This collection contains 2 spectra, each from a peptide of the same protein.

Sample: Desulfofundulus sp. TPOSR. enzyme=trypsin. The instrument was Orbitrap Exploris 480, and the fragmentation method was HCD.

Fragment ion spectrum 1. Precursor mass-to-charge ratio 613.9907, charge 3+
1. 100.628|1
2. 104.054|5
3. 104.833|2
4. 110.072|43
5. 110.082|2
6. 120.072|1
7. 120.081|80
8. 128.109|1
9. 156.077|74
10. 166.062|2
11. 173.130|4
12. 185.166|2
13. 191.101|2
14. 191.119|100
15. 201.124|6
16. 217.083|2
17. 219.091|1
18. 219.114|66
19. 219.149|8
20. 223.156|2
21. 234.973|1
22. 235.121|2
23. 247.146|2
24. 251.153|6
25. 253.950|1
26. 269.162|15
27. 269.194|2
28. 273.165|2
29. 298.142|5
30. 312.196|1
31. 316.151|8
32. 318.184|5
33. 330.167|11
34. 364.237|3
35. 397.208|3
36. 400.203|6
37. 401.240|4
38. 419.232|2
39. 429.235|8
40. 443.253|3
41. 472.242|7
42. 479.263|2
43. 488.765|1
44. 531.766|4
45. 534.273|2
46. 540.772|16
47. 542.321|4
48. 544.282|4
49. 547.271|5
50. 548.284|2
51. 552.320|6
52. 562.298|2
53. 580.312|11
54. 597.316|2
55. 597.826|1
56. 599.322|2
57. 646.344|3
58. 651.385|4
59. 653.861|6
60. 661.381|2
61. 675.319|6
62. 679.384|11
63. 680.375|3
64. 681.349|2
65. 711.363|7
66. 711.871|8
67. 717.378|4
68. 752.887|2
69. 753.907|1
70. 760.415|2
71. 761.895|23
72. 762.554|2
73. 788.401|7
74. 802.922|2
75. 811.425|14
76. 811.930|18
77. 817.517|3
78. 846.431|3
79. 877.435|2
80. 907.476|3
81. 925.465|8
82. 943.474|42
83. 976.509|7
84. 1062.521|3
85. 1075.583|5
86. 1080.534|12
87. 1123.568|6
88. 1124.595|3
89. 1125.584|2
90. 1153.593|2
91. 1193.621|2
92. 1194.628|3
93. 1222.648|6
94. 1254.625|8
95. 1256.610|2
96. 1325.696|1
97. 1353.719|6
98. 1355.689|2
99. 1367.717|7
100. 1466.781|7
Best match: AFVTDLIHPEAVFMLH
Posterior probability: 99%
Could also be: n/a
Ions assigned: 191.119 -> a2 | 120.081 -> F immonium | 156.077 -> y1 | 219.114 -> b2 | 110.072 -> H immonium | 943.474 -> y8 | 761.895 -> y13²⁺ | 811.930 -> y14²⁺ M+1 | 540.772 -> y9²⁺ | 269.162 -> y2 | 811.425 -> y14²⁺ | 1080.534 -> y9 | 330.167 -> internal-TDL | 429.235 -> internal-VTDL | 316.151 -> internal-VTD | 925.465 -> y8-H2O | 219.149 -> internal-FV-CO | 711.871 -> b13-H2O²⁺ | 711.363 -> y12²⁺ | 472.242 -> y8²⁺ | 251.153 -> y2-H2O | 400.203 -> y3 | 675.319 -> internal-PEAVFM | 201.124 -> internal-VT | 653.861 -> y11²⁺ | 1123.568 -> b10 | 104.054 -> M immonium | 298.142 -> internal-PEA | 318.184 -> b3 | 547.271 -> y4 | 531.766 -> y9-H2O²⁺ | 544.282 -> internal-PEAVF | 173.130 -> internal-VT-CO | 717.378 -> y6 | 443.253 -> internal-TDLI | 1062.521 -> y9-H2O | 1194.628 -> b11 | 646.344 -> y5 | 364.237 -> internal-LIH | 846.431 -> y7 | 397.208 -> internal-PEAV | 562.298 -> b10²⁺ | 217.083 -> internal-TD | 752.887 -> y13-H2O²⁺ | 235.121 -> internal-HP | 1193.621 -> y10 | 419.232 -> b4 | 247.146 -> internal-FV | 479.263 -> internal-DLIH | 597.316 -> y10²⁺ | 488.765 -> b9-H2O²⁺

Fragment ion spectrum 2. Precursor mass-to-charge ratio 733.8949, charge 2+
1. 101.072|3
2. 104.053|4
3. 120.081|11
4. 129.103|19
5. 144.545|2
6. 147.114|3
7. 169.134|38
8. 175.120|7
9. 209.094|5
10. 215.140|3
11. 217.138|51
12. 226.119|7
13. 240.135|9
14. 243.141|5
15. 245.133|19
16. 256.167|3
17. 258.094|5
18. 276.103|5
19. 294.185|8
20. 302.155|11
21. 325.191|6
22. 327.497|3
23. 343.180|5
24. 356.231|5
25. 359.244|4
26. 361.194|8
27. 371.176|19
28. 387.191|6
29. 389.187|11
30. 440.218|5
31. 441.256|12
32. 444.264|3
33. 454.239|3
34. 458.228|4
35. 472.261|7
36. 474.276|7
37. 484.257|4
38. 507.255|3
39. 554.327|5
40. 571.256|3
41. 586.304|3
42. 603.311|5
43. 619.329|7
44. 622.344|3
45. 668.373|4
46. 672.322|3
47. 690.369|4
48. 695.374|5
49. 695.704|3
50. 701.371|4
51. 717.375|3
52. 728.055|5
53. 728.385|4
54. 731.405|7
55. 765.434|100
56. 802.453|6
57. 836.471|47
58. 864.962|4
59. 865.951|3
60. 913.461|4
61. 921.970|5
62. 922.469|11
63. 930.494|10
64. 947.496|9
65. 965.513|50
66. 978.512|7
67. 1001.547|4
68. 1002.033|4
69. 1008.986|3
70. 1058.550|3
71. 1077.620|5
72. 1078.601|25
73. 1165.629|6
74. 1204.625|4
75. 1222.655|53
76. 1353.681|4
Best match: LMGSIEAPGGLFFK
Posterior probability: 99%
Could also be: n/a
Ions assigned: 765.434 -> y7 | 1222.655 -> y12 | 217.138 -> a2 | 965.513 -> y9 | 836.471 -> y8 | 1078.601 -> y10 | 371.176 -> b4-H2O | 129.103 -> y1-H2O | 245.133 -> b2 | 441.256 -> y3 | 120.081 -> F immonium | 389.187 -> b4 | 302.155 -> b3 | 947.496 -> y9-H2O | 294.185 -> y2 | 361.194 -> a4 | 472.261 -> internal-PGGLF | 619.329 -> internal-PGGLFF | 226.119 -> internal-APG | 1165.629 -> y11 | 387.191 -> internal-GSIE | 325.191 -> internal-PGGL | 603.311 -> y12-NH3²⁺ | 276.103 -> internal-MGS | 258.094 -> internal-MGS-H2O | 913.461 -> b10 | 104.053 -> M immonium | 668.373 -> y6 | 1353.681 -> y13 | 484.257 -> b5-H2O | 147.114 -> y1

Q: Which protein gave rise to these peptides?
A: Thiosulfate reductase / polysulfide reductase chain A (SAMN02745219_00144, A0A1M6AHT1, Desulfofundulus thermosubterraneus).

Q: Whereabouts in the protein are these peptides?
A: LMGSIEAPGGLFFK (313-326), AFVTDLIHPEAVFMLH (632-647).

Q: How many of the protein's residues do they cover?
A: They cover 30 of 694 residues (4%).